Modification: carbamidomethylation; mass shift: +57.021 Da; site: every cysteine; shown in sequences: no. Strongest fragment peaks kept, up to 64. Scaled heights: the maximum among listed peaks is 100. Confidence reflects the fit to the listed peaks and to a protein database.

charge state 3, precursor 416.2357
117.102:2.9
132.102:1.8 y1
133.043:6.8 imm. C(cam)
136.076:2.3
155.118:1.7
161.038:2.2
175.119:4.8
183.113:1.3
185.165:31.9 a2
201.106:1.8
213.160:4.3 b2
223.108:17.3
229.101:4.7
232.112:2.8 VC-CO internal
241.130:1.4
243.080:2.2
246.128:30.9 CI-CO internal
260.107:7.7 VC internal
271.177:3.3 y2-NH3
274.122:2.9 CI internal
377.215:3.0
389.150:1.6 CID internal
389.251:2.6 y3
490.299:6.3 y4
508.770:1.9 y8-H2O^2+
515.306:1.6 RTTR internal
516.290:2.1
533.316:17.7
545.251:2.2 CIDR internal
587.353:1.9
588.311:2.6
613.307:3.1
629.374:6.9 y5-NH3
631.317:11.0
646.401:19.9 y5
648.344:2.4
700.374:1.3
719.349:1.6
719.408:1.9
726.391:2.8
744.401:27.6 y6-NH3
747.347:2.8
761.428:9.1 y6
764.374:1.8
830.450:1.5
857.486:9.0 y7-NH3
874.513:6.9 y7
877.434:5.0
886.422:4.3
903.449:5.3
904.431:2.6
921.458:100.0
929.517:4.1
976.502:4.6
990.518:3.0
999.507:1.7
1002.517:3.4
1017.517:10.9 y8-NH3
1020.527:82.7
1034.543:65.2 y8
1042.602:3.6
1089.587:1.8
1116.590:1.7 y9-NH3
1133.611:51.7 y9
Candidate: IVCIDRTTRL - strong; else LIVCIDRTTR - very weak
PTMs: only the fixed ones
Elemental formula: C52H95N17O16S
Calculated monoisotopic mass: 1245.6863 Da
Precursor error: -0.9 ppm
Intensity explained: 50%
Backbone bonds with an ion: 8 of 9
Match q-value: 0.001
Protein's organism: Caenorhabditis elegans
Observed mass: 1245.685 Da

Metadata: organism=Caenorhabditis elegans. The sample: strain: syp-4::ha(ie29); gfp::cosa-1(meIs8); genotype: HA-tagged SYP-4, GFP-tagged COSA-1; material: meiotic nuclei from germline; time: young adult (48 hours after L1); medium: peptone-enriched nematode growth medium with E. coli OP50; treatment: bait: anti-HA antibody (SYP-4::HA); extract: anti-HA immunoprecipitation, in-gel digestion. Proteolytic enzyme: chymotrypsin.